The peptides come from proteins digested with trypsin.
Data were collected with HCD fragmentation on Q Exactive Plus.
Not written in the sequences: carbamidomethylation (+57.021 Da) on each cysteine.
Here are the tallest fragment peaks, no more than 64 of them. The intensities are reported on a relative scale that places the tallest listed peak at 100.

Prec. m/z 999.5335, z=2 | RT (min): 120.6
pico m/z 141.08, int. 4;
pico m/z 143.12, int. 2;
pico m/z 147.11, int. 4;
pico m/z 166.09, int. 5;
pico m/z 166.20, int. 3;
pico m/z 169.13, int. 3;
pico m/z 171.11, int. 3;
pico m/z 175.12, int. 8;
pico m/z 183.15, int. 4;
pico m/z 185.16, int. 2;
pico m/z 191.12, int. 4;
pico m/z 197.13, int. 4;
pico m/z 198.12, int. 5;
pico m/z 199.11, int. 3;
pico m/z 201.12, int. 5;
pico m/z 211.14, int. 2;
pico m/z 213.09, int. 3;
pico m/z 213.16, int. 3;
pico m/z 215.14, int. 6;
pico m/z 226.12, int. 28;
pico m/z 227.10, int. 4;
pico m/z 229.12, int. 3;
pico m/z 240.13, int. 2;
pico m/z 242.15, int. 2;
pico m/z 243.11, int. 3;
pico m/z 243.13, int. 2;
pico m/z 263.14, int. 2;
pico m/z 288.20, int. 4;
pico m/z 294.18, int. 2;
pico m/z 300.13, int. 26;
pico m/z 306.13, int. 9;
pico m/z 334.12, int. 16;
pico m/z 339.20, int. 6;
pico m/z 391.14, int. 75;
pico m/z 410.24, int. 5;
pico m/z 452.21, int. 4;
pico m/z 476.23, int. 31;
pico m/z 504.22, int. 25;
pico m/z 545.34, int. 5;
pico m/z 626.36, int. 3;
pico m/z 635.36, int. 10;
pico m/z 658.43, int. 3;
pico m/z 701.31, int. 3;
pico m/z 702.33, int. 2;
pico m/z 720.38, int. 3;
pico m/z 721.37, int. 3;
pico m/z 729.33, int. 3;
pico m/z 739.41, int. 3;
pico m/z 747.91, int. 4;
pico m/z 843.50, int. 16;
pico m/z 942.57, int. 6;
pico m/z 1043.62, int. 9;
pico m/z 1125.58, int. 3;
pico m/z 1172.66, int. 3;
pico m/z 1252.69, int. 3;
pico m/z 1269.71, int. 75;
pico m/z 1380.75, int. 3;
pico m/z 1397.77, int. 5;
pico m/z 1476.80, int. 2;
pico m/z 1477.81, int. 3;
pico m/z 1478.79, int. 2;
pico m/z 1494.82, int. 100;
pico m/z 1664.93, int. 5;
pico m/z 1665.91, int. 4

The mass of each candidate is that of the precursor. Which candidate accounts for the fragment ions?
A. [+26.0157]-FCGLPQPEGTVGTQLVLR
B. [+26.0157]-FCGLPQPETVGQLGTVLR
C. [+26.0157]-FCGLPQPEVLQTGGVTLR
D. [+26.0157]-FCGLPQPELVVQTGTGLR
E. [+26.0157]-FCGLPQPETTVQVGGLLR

Option B.

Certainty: 90%
Interpreted peaks: 1494.82 y14, 1269.71 y12, 391.14 b3, 476.23 a4, 226.12 internal PQ, 504.22 b4, 843.50 y8, 334.12 b2, 635.36 y12^2, 306.13 a2, 1043.62 y10, 175.12 y1, 339.20 internal LPQ, 942.57 y9, 198.12 internal PQ-CO, 545.34 y5, 1664.93 y16, 201.12 internal TV, 1397.77 y13, 747.91 y14^2, 227.10 internal PE, 183.15 internal LP-CO, 288.20 y2, 452.21 internal PQPE, 1172.66 y11, 626.36 y12-H2O^2, 213.16 internal VL, 658.43 y6, 1477.81 y14-NH3, 1252.69 y12-NH3, 739.41 y14-NH3^2, 729.33 b6, 1380.75 y13-NH3, 199.11 internal PE-CO, 171.11 internal GL, 211.14 internal LP, 185.16 internal VL-CO, 1476.80 y14-H2O, 143.12 internal GL-CO, 242.15 internal QL